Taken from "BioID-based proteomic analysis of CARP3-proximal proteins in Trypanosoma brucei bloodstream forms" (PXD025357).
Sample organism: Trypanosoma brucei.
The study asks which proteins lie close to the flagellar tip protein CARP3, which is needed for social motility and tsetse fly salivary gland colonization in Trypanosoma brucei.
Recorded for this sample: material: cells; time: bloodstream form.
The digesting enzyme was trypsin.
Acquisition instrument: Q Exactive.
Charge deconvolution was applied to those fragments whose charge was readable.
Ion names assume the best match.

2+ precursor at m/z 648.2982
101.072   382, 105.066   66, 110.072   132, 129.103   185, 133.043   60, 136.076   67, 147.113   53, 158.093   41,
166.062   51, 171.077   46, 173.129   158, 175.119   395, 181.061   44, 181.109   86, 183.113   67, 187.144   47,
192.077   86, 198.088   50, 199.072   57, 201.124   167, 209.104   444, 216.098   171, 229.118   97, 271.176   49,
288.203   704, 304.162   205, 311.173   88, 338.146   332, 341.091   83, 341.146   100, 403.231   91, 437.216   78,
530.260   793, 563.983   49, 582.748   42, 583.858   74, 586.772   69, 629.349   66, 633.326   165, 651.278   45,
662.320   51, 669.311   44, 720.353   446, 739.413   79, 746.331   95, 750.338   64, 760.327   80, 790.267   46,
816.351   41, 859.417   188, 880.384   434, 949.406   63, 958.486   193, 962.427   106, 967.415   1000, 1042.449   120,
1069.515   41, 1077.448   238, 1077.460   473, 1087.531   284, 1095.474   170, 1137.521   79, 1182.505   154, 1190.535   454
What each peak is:
* 101.072 = Imm-Q
* 133.043 = Imm-C(cam)
* 158.093 = y1-NH3
* 173.129 = a2
* 175.119 = y1
* 183.113 = b2-H2O
* 198.088 = internal SQ-H2O
* 201.124 = b2
* 216.098 = internal SQ
* 229.118 = internal DL
* 271.176 = y2-NH3
* 288.203 = y2
* 311.173 = b3-H2O
* 403.231 = y3
* 582.748 = y10-H2O++
* 633.326 = y5
* 720.353 = y6
* 880.384 = y7
* 949.406 = y8-H2O
* 967.415 = y8
* 1077.460 = y9-H2O
* 1095.474 = y9
* 1182.505 = y10
Top hit: LSQSC(cam)STEDLR (99%)
Mass error: -0.4 ppm; Bonds covered: 9 of 10; Protein's organism: Trypanosoma brucei; Measured neutral mass: 1294.582 Da